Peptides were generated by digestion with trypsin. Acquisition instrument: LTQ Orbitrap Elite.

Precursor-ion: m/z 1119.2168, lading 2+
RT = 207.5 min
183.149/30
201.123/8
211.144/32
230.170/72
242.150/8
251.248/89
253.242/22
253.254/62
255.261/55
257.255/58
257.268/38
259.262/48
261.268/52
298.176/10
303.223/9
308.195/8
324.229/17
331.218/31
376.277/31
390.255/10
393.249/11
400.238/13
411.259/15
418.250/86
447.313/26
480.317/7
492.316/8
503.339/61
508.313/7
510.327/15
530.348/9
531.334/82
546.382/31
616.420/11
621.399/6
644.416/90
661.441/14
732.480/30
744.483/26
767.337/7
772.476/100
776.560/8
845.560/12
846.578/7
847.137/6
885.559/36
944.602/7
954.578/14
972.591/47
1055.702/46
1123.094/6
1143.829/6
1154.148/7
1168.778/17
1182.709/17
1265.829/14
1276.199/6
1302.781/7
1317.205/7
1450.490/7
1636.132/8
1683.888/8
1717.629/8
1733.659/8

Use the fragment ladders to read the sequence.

The 2+ precursor at m/z 1119.2168 corresponds to a neutral mass of 2236.419 Da.

Start at 19.018 (water plus a proton) and follow the y series from the C-terminus:
y1 376.277: +357.259 = K(+229.16)
y2 447.313: +71.036 = A
y3 546.382: +99.069 = V
y? 732.480: +186.098 = a gap, perhaps W, or S + V
y? 845.560: +113.080 = L/I
y? 1055.702: +210.142 = a gap, perhaps L/I + P
y? 1168.778: +113.076 = L/I
y? 1265.829: +97.051 = P
Gap from the last y ion to MH+: 971.60 = an unassigned stretch

b ions: N-terminus first, starting mass one proton (1.007):
b1 331.218: +330.211 = T with the terminal +229.16
b2 418.250: +87.032 = S
b3 531.334: +113.084 = L/I
b4 644.416: +113.082 = L/I
b5 772.476: +128.060 = Q
b6 885.559: +113.083 = L/I
b7 972.591: +87.032 = S

These singly charged ions give only part of the sequence: [+229.1629]-TSLLQLSPL[gap 210.142]L[gap 186.098]VAK[+229.1629]. L is written for L/I.

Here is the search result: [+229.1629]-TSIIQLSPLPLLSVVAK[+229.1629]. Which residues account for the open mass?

- PL: calculated 210.137, observed 210.142
- SV: calculated 186.100, observed 186.098
Peptide mass: 2236.418 Da (calculated).

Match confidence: near certain
Labelled peaks:
- 183.149: int. PL-28
- 201.123: int. SI
- 211.144: int. PL
- 230.170: tag ion
- 242.150: int. IQ
- 298.176: int. LSP
- 303.223: a1
- 308.195: int. PLP
- 324.229: int. LPL
- 331.218: b1
- 376.277: y1
- 390.255: a2
- 400.238: b2-18
- 411.259: int. LSPL
- 418.250: b2
- 447.313: y2
- 503.339: a3
- 510.327: int. PLLSV
- 531.334: b3
- 546.382: y3
- 616.420: a4
- 621.399: int. PLPLLS
- 644.416: b4
- 732.480: y5
- 744.483: a5
- 772.476: b5
- 845.560: y6
- 885.559: b6
- 944.602: a7
- 954.578: b7-18
- 972.591: b7
- 1055.702: y8
- 1168.778: y9
- 1265.829: y10